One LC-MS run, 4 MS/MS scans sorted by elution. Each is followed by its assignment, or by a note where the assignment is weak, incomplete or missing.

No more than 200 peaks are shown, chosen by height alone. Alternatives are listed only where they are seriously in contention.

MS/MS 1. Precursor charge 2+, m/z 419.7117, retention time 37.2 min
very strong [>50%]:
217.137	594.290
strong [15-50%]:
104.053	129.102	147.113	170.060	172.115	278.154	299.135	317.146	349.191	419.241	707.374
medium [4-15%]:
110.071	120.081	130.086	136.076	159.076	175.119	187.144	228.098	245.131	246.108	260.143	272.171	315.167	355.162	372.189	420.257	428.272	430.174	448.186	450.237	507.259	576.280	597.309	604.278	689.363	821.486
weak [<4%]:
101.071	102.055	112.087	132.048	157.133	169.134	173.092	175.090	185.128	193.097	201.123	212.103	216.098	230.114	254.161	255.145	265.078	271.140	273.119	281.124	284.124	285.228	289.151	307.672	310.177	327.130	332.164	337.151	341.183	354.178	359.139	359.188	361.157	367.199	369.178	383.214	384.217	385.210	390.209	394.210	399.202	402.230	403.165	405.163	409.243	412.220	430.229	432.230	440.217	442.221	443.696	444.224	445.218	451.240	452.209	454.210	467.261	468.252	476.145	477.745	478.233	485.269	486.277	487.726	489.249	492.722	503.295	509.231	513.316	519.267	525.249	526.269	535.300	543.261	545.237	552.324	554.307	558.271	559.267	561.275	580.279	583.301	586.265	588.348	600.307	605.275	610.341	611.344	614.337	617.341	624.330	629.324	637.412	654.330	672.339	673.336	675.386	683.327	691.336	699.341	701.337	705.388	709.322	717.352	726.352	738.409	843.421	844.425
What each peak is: 104.053 = immonium M, 129.102 = y1-H2O, 130.086 = y1-NH3, 147.113 = y1, 159.076 = internal GT, 173.092 = internal TA, 201.123 = internal LS, 212.103 = internal GTA-H2O, 217.137 = a2, 228.098 = internal SGT-H2O, 230.114 = internal GTA, 245.131 = b2, 246.108 = internal SGT, 260.143 = y2-H2O, 278.154 = y2, 317.146 = internal SGTA, 332.164 = b3, 349.191 = y3, 432.230 = y4-H2O, 450.237 = y4, 451.240 = y4 13C, 489.249 = y5-H2O, 507.259 = y5, 543.261 = b6-H2O, 561.275 = b6, 576.280 = y6-H2O, 594.290 = y6, 689.363 = y7-H2O, 707.374 = y7
What it could be:
1. MLSGTAMK: high, 99%
Error: +0.0 ppm
Intensity explained: 54%
Order not fixed by the main ion series: none

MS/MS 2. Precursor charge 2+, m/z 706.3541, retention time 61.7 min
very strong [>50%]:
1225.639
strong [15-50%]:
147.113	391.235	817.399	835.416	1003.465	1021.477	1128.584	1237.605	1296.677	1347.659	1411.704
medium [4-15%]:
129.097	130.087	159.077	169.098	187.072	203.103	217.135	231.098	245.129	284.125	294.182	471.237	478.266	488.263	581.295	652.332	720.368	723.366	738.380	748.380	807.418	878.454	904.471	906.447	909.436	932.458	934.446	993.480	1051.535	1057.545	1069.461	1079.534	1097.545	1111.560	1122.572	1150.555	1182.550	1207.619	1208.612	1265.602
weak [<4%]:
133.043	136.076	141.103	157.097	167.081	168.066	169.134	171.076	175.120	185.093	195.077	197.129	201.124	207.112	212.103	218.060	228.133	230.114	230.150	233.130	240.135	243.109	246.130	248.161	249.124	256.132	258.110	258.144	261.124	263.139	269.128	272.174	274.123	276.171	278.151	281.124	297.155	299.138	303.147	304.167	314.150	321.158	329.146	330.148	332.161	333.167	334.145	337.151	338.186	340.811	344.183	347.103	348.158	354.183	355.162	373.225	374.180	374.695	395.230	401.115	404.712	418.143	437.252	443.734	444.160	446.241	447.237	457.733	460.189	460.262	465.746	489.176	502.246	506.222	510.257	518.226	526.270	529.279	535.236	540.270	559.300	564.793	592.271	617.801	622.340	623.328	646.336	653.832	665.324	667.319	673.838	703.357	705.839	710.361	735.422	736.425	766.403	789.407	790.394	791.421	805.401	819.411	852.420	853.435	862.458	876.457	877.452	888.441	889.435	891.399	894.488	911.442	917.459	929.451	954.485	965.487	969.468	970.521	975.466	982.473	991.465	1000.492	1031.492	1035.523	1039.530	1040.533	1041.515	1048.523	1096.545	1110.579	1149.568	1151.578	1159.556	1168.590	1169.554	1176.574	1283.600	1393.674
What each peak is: 130.087 = y1-NH3, 136.076 = immonium Y, 141.103 = internal AP-CO, 147.113 = y1, 157.097 = internal SP-CO, 159.077 = a2, 167.081 = internal SP-H2O, 169.098 = internal AP, 185.093 = internal SP, 187.072 = b2, 217.135 = internal PF-CO, 233.130 = internal PY-CO, 240.135 = internal APA, 245.129 = internal PF, 246.130 = internal PF 13C, 256.132 = a3, 261.124 = internal PY, 276.171 = y2-H2O, 284.125 = b3, 294.182 = y2, 330.148 = internal PYS-H2O, 332.161 = internal PAY, 333.167 = internal PAY 13C, 337.151 = b4-H2O, 348.158 = internal PYS, 355.162 = b4, 373.225 = y3-H2O, 391.235 = y3, 478.266 = y4, 488.263 = internal PAYR, 518.226 = b5, 529.279 = y8++, 564.793 = y9++, 720.368 = y6-H2O, 738.380 = y6, 748.380 = internal PAYRPY, 877.452 = y7-NH3, 894.488 = y7, 906.447 = a8, 934.446 = b8, 993.480 = a9, 1003.465 = b9-H2O, 1021.477 = b9, 1039.530 = y8-H2O, 1040.533 = y8-H2O 13C, 1057.545 = y8, 1110.579 = y9-H2O, 1111.560 = y9-NH3, 1128.584 = y9, 1207.619 = y10-H2O, 1208.612 = y10-NH3, 1225.639 = y10, 1237.605 = a11, 1265.602 = b11, 1296.677 = y11, 1411.704 = precursor
What it could be:
1. DAPAYRPYSPFK: high, 99%
Error: +0.3 ppm
Intensity explained: 57%
Order not fixed by the main ion series: P7-Y8

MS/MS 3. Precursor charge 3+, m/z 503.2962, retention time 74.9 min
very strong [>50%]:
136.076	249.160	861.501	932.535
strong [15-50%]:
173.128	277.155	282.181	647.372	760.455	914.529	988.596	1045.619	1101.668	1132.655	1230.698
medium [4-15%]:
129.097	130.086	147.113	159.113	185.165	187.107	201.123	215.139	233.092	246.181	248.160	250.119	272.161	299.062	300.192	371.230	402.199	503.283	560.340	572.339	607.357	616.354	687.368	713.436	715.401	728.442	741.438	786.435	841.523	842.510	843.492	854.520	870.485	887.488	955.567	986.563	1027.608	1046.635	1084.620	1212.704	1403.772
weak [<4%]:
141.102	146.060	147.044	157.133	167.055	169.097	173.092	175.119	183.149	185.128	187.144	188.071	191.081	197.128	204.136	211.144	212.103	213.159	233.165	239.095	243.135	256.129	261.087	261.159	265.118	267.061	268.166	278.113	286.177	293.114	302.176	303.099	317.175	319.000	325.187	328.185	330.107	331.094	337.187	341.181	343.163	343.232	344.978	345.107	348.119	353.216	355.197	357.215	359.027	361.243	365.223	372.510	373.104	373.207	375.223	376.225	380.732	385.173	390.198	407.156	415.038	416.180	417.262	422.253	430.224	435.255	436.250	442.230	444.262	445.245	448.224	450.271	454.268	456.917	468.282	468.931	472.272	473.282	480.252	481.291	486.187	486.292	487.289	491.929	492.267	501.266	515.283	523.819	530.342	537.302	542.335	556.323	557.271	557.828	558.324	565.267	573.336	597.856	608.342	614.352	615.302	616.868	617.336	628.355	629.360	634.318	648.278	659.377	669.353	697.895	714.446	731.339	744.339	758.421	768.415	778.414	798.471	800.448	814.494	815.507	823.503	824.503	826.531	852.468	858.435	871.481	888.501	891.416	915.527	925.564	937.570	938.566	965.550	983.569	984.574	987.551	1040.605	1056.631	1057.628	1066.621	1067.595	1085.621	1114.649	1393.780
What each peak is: 130.086 = y1-NH3, 136.076 = immonium Y, 147.113 = y1, 157.133 = internal IA-CO, 159.113 = internal VS-CO, 169.097 = internal VS-H2O, 173.092 = internal AT, 173.128 = internal SI-CO, 185.128 = internal IA, 185.165 = internal IV-CO, 187.107 = internal VS, 187.144 = internal TL-CO, 197.128 = internal TL-H2O, 201.123 = internal SI, 213.159 = internal IV, 215.139 = internal TL, 246.181 = y2, 249.160 = a2, 268.166 = internal IAT-H2O, 272.161 = y4-NH3++, 277.155 = b2, 282.181 = internal IVS-H2O, 286.177 = internal IAT, 300.192 = internal IVS, 357.215 = y3-H2O, 371.230 = internal VSIA, 373.207 = internal SIAT, 375.223 = y3, 376.225 = y3 13C, 380.732 = y6++, 402.199 = internal SK[+57.0215]E, 422.253 = y7-H2O++, 445.245 = b4-H2O, 487.289 = internal TLSK[+57.0215], 501.266 = internal SK[+57.0215]EV, 515.283 = internal LSK[+57.0215]E, 542.335 = y4-H2O, 557.828 = y10-H2O++, 558.324 = b5-H2O, 560.340 = y4, 607.357 = y11-H2O++, 629.360 = b6-H2O, 647.372 = b6, 760.455 = y6, 843.492 = b8-H2O, 861.501 = b8, 914.529 = y8-H2O, 915.527 = y8-H2O 13C, 932.535 = y8, 1027.608 = y9-H2O, 1045.619 = y9, 1114.649 = y10-H2O, 1132.655 = y10
What it could be:
1. YIVSIATLSK[+57.0215]EVK: medium, 75%
2. something else: very low, 25%

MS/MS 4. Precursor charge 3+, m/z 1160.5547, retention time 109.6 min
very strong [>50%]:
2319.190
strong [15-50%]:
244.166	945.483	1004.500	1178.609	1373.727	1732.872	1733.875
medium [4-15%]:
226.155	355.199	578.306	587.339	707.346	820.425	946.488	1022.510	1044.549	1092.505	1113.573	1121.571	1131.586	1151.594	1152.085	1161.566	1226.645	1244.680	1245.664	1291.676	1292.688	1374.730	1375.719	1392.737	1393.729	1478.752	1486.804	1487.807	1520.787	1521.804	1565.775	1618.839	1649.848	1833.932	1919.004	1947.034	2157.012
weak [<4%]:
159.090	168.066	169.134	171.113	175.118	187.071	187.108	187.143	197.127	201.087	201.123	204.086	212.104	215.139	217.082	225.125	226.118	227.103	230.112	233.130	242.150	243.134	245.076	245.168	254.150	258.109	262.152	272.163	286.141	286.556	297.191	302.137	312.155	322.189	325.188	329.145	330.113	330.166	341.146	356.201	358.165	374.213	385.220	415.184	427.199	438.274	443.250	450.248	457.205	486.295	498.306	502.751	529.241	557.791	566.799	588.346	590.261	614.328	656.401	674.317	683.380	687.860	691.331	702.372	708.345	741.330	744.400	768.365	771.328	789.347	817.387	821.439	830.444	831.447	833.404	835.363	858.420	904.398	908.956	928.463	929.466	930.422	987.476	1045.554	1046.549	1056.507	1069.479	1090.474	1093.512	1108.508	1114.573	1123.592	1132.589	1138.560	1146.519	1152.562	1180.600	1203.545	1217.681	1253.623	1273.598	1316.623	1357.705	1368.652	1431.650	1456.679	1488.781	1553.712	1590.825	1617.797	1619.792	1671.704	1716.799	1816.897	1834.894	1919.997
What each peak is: 159.090 = immonium W, 171.113 = b2, 175.118 = y1, 212.104 = internal GAT-H2O, 230.112 = internal GAT, 254.150 = internal TLG-H2O, 258.109 = internal GEA, 272.163 = internal TLG, 286.141 = b3, 322.189 = y2, 329.145 = internal GEAA, 415.184 = b4, 450.248 = y3, 502.751 = y7-H2O++, 529.241 = internal YVEH, 578.306 = y4, 687.860 = y11-H2O++, 691.331 = b6, 707.346 = y5, 708.345 = y5 13C, 820.425 = y6, 987.476 = y18-H2O++, 1004.500 = y7-H2O, 1022.510 = y7, 1056.507 = b9, 1121.571 = y8, 1178.609 = y9, 1203.545 = b10, 1291.676 = y10, 1292.688 = y10 13C, 1316.623 = b11, 1392.737 = y11, 1393.729 = y11 13C, 1431.650 = b12, 1520.787 = y13, 1553.712 = b14-CH4SO, 1649.848 = y14
What it could be:
1. GIDEIYVEHM[+15.9949]LDGEAAAEGATLGVW[+15.9949]IEQQFR: fairly high, 90%
Error: +2.1 ppm
Intensity explained: 25%
Order not fixed by the main ion series: G1-I2, I5-Y6, V7-H9, G13-A17, G19-A20

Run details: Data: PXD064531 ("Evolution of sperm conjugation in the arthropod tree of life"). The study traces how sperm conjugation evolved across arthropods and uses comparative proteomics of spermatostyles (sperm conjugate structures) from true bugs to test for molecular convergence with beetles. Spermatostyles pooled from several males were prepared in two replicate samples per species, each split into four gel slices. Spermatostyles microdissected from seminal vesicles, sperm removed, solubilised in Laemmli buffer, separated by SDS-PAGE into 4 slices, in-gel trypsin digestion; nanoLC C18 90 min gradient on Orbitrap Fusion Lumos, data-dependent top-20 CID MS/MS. Recorded for this sample: organism: Cuerna striata; material: spermatostyles (pooled from several males); extract: SDS-PAGE gel slice, in-gel tryptic digest; fraction: gel slice 3. Protein cleavage by trypsin. What were the spectra measured on? Orbitrap Fusion Lumos.